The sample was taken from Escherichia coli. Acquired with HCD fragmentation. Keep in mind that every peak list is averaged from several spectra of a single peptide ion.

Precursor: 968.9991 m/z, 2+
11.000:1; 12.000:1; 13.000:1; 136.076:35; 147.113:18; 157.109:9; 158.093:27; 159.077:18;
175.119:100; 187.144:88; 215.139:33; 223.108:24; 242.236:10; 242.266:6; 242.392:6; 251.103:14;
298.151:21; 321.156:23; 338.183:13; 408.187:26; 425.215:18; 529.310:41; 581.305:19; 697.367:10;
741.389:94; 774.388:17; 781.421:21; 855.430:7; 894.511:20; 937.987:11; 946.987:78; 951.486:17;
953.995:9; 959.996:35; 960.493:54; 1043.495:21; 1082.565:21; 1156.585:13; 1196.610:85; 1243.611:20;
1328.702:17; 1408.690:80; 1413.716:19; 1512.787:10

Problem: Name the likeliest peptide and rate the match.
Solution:
* TIGTRPDNGMLSLGVSYR - very high

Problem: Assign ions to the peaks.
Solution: [(175.119, "y(1)"), (338.183, "y(2)"), (425.215, "y(3)"), (581.305, "y(5)"), (781.421, "y(7)"), (894.511, "y(8)"), (1082.565, "y(10)"), (1196.610, "y(11)"), (1408.690, "y(13)"), (215.139, "b(2)"), (529.310, "b(5)"), (741.389, "b(7)"), (855.430, "b(8)"), (1043.495, "b(10)"), (1156.585, "b(11)"), (1243.611, "b(12)"), (1413.716, "b(14)"), (1512.787, "b(15)"), (157.109, "y(1)-H2O"), (158.093, "y(1)-NH3"), (321.156, "y(2)-NH3"), (408.187, "y(3)-NH3"), (774.388, "y(14)-NH3++"), (187.144, "a(2)"), (959.996, "p-H2O++"), (960.493, "p-NH3++"), (159.077, "GT internal"), (223.108, "SY-CO internal"), (251.103, "SY internal"), (136.076, "imm Y")]

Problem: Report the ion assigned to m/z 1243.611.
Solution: The peak at m/z 1243.611 is assigned to b(12), which represents the first 12 residues (TIGTRPDNGMLS), charge 1+.

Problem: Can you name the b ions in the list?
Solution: b2, b5, b7, b8, b10, b11, b12, b14 and b15.

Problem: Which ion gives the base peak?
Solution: Ion: y(1). m/z: 175.119. Corresponds to the last residue (R), charge 1+.